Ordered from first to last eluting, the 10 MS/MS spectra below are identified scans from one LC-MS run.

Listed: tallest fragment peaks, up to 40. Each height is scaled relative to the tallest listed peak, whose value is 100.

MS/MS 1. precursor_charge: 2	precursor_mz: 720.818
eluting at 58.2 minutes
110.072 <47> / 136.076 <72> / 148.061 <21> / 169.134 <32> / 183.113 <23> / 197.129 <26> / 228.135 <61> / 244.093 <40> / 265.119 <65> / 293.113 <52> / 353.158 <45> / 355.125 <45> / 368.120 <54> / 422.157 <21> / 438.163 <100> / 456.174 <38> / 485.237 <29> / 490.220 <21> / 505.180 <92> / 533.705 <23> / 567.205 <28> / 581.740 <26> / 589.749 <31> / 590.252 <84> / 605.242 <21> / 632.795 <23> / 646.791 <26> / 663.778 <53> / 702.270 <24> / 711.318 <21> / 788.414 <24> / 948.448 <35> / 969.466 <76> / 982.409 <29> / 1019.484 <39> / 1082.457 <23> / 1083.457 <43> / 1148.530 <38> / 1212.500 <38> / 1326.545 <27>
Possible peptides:
* YEEAC[+57.0215]EEALQAK (90%)
Identified fragments:
- 136.076: imm Y
- 265.119: a2
- 293.113: b2
- 422.157: b3
- 788.414: y7
- 948.448: y8
- 1019.484: y9
- 1148.530: y10

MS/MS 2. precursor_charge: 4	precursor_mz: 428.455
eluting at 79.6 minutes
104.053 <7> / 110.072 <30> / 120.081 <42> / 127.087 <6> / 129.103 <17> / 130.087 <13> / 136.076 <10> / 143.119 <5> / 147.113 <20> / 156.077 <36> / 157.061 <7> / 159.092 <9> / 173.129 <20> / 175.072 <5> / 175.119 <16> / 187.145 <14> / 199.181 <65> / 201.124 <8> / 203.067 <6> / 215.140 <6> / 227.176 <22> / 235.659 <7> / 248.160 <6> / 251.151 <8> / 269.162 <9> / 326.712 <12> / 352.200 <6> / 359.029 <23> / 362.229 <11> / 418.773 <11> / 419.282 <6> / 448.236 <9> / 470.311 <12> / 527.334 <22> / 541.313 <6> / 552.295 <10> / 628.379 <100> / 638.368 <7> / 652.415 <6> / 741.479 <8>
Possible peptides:
* SDGSFNPNAWHHITK (90%)
Identified fragments:
- 110.072: imm H
- 120.081: imm F
- 129.103: y1-H2O
- 130.087: y1-NH3
- 147.113: y1
- 159.092: imm W
- 175.072: a2
- 203.067: b2
- 248.160: y2
- 352.200: internal HIT
- 552.295: y9²⁺

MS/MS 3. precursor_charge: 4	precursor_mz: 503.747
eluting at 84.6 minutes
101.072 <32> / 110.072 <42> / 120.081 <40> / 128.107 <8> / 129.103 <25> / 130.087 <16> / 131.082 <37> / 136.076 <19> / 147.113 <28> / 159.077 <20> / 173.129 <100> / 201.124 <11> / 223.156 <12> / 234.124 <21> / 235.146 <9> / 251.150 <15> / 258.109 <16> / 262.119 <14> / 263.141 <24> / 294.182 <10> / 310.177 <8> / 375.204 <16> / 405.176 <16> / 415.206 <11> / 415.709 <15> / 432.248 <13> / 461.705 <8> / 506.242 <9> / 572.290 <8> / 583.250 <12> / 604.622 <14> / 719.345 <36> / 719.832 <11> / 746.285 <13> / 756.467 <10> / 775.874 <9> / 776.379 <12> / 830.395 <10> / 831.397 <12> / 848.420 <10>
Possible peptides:
* SINFLHQVC[+57.0215]HDQTPSTK (90%)
Identified fragments:
- 101.072: imm Q
- 110.072: imm H
- 120.081: imm F
- 129.103: y1-H2O
- 130.087: y1-NH3
- 147.113: y1
- 173.129: a2
- 201.124: b2
- 375.204: internal INF
- 432.248: y4
- 604.622: y15³⁺
- 775.874: y13²⁺
- 776.379: y7
- 830.395: b14-H2O²⁺

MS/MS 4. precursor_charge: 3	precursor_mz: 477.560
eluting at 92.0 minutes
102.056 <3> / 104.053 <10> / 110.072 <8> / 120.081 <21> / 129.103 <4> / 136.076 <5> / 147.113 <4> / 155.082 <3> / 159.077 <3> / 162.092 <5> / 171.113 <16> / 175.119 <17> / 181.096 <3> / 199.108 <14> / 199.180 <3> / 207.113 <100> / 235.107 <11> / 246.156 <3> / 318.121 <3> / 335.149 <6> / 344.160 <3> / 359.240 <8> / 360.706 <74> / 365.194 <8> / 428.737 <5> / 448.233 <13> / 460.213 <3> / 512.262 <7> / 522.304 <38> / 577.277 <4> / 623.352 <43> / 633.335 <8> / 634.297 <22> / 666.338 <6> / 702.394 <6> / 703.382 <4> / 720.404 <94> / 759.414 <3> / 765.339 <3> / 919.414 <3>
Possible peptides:
* INHFPGMGEIC[+57.0215]R (99%)
Identified fragments:
- 102.056: imm E
- 104.053: imm M
- 110.072: imm H
- 120.081: imm F
- 175.119: y1
- 318.121: y2-NH3
- 335.149: y2
- 365.194: b3
- 448.233: y3
- 460.213: y8²⁺
- 512.262: b4
- 577.277: y4
- 634.297: y5
- 666.338: b6
- 765.339: y6
- 919.414: y8

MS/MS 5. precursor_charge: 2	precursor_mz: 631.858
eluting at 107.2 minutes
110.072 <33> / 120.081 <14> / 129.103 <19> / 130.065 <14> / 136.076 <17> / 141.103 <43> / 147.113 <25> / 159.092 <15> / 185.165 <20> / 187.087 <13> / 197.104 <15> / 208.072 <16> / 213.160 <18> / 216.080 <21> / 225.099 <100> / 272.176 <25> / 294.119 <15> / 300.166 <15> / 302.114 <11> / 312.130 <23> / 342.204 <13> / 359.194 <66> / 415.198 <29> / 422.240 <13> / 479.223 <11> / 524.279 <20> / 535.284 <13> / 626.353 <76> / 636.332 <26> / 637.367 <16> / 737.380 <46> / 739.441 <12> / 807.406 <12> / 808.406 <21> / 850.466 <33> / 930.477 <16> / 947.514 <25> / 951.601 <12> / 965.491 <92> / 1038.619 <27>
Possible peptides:
* SHSVLIPGLPDK (99%)
Identified fragments:
- 110.072: imm H
- 129.103: y1-H2O
- 147.113: y1
- 185.165: internal VL-CO
- 197.104: a2
- 213.160: internal VL
- 225.099: b2
- 294.119: b3-H2O
- 312.130: b3
- 359.194: y3
- 524.279: b5
- 626.353: y6
- 637.367: b6
- 739.441: y7
- 951.601: y9
- 1038.619: y10

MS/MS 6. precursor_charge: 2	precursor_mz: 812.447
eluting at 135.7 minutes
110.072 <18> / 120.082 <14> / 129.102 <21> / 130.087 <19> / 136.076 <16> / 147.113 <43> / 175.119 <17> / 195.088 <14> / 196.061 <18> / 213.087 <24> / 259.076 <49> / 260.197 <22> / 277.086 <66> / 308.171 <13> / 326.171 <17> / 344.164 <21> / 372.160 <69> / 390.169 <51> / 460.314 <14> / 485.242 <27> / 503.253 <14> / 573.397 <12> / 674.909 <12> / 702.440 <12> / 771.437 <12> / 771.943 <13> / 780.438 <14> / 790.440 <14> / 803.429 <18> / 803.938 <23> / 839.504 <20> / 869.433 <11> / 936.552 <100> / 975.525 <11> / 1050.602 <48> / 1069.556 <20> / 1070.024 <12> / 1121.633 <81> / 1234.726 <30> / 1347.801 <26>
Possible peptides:
* EM[+15.9949]LLANPHELSLLK (90%)
Identified fragments:
- 110.072: imm H
- 129.102: y1-H2O
- 130.087: y1-NH3
- 147.113: y1
- 213.087: b2-CH4SO
- 259.076: b2-H2O
- 260.197: y2
- 277.086: b2
- 326.171: b3-CH4SO
- 372.160: b3-H2O
- 390.169: b3
- 460.314: y4
- 485.242: b4-H2O
- 503.253: b4
- 573.397: y5
- 702.440: y6
- 803.938: parent-NH3²⁺
- 839.504: y7
- 936.552: y8
- 1050.602: y9
- 1121.633: y10
- 1234.726: y11
- 1347.801: y12

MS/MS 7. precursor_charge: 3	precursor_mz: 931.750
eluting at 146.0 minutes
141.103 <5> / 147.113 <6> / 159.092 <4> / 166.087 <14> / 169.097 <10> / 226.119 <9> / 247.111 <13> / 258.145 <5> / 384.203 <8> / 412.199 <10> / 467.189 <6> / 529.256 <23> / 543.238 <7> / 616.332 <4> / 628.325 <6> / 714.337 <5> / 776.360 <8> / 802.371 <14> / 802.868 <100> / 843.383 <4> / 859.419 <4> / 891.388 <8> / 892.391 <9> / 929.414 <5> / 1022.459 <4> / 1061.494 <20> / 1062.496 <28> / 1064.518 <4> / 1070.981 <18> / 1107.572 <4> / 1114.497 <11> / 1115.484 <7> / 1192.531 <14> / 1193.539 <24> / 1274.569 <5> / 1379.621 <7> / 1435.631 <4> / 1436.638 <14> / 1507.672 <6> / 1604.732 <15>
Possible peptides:
* VM[+15.9949]YGVSPWGDGSIDFENSAHVPC[+57.0215]PR (90%)
Identified fragments:
- 159.092: imm W
- 247.111: b2
- 258.145: internal GSI
- 529.256: y4
- 628.325: y5
- 843.383: y15²⁺
- 892.391: y16-NH3²⁺
- 929.414: y17²⁺
- 1022.459: y18²⁺
- 1070.981: y19²⁺
- 1114.497: y20²⁺
- 1192.531: y22²⁺

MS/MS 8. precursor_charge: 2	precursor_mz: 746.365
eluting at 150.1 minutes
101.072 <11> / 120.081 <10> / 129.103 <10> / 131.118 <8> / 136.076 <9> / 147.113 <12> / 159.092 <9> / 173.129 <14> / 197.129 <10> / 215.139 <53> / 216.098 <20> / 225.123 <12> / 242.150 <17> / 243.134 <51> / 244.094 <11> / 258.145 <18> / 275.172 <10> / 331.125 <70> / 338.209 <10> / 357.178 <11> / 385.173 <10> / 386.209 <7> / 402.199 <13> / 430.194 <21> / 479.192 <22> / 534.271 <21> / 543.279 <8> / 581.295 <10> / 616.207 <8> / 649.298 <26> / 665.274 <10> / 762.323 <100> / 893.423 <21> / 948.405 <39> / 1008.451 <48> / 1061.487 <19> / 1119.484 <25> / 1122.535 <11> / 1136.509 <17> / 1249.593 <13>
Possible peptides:
* ELLQDMLDMQQK (99%)
Identified fragments:
- 101.072: imm Q
- 129.103: y1-H2O
- 147.113: y1
- 215.139: a2
- 216.098: internal QD-CO
- 225.123: b2-H2O
- 242.150: internal LQ
- 243.134: b2
- 244.094: internal QD
- 258.145: y2-NH3
- 275.172: y2
- 338.209: b3-H2O
- 357.178: internal LQD
- 534.271: y4
- 581.295: b5-H2O
- 649.298: y5
- 893.423: y7
- 1008.451: y8
- 1119.484: y9-NH3
- 1136.509: y9
- 1249.593: y10

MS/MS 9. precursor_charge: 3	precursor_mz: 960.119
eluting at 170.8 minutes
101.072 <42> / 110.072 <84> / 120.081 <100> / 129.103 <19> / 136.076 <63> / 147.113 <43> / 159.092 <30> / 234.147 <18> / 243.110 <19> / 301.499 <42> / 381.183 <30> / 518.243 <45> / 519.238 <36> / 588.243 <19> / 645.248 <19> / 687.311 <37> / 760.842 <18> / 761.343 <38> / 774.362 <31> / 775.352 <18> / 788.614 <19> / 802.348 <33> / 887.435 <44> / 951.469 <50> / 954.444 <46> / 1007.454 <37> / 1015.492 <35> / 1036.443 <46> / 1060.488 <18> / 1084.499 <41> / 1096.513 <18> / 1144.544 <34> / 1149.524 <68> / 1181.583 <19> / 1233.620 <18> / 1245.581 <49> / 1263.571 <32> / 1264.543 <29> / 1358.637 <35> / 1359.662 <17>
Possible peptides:
* DTFSHVDSFLNQELTEQLQQHM[+15.9949]SK (99%)
Identified fragments:
- 101.072: imm Q
- 110.072: imm H
- 120.081: imm F
- 129.103: y1-H2O
- 147.113: y1
- 234.147: y2
- 243.110: internal NQ
- 381.183: y3
- 518.243: y4
- 588.243: b5
- 687.311: b6
- 760.842: b13²⁺
- 774.362: y6
- 802.348: b7
- 887.435: y7
- 954.444: parent-NH3³⁺
- 1015.492: y8
- 1036.443: b9
- 1096.513: y18²⁺
- 1144.544: y9
- 1149.524: b10
- 1245.581: y10
- 1263.571: b11

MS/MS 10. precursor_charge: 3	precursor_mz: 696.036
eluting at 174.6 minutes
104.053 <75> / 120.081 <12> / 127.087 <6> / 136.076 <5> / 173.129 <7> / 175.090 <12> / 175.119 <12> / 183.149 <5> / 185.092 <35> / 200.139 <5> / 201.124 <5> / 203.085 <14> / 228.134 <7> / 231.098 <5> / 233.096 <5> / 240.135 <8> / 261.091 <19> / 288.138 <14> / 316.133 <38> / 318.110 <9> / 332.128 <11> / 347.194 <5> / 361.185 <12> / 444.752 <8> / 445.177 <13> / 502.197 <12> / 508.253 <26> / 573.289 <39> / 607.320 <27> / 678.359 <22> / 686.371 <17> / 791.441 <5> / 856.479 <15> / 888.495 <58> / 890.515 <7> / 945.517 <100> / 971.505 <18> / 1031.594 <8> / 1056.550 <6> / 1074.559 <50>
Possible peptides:
* SSTSEGLLLNLDGLLPEAEK (90%)
Identified fragments:
- 347.194: y3
- 573.289: y5
- 686.371: y6
- 856.479: y8
- 971.505: y9

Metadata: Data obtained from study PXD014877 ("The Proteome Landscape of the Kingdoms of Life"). Recorded for this sample: organism: Gallus gallus; fraction: high-pH fraction 7. For digestion, trypsin was used. Fragment spectra were generated by HCD and measured on Q Exactive.